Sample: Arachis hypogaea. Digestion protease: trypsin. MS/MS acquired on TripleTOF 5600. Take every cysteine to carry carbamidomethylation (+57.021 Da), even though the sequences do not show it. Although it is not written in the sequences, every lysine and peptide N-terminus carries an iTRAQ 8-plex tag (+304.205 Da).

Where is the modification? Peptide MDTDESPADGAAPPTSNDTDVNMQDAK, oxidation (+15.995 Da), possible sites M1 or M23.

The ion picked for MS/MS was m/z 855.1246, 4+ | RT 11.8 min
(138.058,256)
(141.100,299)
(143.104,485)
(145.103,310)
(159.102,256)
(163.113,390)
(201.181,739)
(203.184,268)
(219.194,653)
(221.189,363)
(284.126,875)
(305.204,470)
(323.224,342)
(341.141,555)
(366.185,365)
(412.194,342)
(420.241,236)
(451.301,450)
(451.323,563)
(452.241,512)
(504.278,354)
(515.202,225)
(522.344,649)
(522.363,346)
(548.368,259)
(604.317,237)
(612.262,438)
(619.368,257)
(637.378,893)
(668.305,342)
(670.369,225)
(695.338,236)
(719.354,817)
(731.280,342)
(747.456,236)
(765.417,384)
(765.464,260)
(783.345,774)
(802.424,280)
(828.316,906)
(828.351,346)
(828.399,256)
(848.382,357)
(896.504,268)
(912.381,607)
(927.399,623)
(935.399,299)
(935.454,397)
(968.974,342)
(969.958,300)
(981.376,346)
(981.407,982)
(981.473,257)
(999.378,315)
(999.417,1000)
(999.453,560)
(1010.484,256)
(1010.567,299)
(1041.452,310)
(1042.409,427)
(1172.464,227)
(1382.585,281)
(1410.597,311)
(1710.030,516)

The peptide is M[+15.9949]DTDESPADGAAPPTSNDTDVNMQDAK, with the modification on M1. Agreement with b(4) at 783.345, b(5) at 912.381 and b(6) at 999.417 is found for M1 but not for M23.

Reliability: very strong, 99%
Peak assignments: int PAD 284.126, int PADG 341.141, y(1) 451.323, b(1) 452.241, int PTSND 515.202, y(2) 522.363, y(8)-NH3++ 604.317, int PPTSND 612.262, y(3)-H2O 619.368, y(3) 637.378, b(3) 668.305, b(4)-CH4SO 719.354, y(4)-H2O 747.456, y(4) 765.464, b(4) 783.345, b(5)-CH4SO 848.382, y(5) 896.504, b(5) 912.381, y(15)++ 968.974, b(6)-H2O 981.407, b(6) 999.417, y(6) 1010.484, a(11) 1382.585, b(11) 1410.597